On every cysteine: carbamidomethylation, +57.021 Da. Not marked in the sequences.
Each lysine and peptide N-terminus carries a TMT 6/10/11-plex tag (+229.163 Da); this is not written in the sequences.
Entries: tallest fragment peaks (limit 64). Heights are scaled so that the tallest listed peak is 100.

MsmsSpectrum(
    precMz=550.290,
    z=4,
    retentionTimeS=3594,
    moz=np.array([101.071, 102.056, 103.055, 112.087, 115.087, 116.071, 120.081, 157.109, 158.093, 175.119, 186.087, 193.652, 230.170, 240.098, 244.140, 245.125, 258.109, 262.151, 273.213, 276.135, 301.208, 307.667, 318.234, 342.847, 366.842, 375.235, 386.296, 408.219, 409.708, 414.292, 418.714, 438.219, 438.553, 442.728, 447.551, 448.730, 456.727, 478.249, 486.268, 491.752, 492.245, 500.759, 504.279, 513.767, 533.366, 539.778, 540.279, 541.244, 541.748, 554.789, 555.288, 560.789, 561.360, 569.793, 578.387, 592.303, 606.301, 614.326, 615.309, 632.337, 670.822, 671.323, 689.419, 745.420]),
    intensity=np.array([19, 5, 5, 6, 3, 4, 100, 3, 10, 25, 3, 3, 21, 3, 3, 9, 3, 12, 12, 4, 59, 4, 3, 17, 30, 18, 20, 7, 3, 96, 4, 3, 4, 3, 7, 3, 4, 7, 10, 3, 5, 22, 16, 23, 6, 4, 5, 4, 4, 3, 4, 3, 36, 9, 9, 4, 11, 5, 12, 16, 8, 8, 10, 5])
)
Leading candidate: AIFQANADLELLQELSR + a calcium ion in place of two protons (+37.947 Da) (site open), 90%
Taxon: Mus musculus
Labelled peaks:
| m/z | ion |
|---|---|
| 101.071 | Q immonium |
| 102.056 | E immonium |
| 112.087 | R-NH3 immonium |
| 120.081 | F immonium |
| 157.109 | y1-H2O |
| 158.093 | y1-NH3 |
| 175.119 | y1 |
| 186.087 | int(AN) |
| 230.170 | whole tag |
| 240.098 | int(QE-H2O) |
| 244.140 | y2-H2O |
| 245.125 | y2-NH3 |
| 258.109 | int(QE) |
| 262.151 | y2 |
| 273.213 | a1 |
| 276.135 | int(FQ) |
| 301.208 | b1 |
| 307.667 | y5-H2O^2 |
| 375.235 | y3 |
| 386.296 | a2 |
| 414.292 | b2 |
| 486.268 | y4-H2O |
| 504.279 | y4 |
| 533.366 | a3 |
| 560.789 | y9-H2O^2 |
| 561.360 | b3 |
| 569.793 | y9^2 |
| 614.326 | y5-H2O |
| 615.309 | y5-NH3 |
| 632.337 | y5 |
| 689.419 | b4 |
| 745.420 | y6 |

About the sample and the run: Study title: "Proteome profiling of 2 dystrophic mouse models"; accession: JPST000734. The analysed material came from Mus musculus. Experimental condition: strain: C57BL/6 background; material: tibialis anterior muscle; health: mixed: healthy and Duchenne muscular dystrophy models; multiplexed genotypes: wild type, mdx, mdx52 (3 mice each); fraction: IEF fraction 26. Proteolysis was carried out with trypsin. MS2 spectra: HCD, acquired on Q Exactive.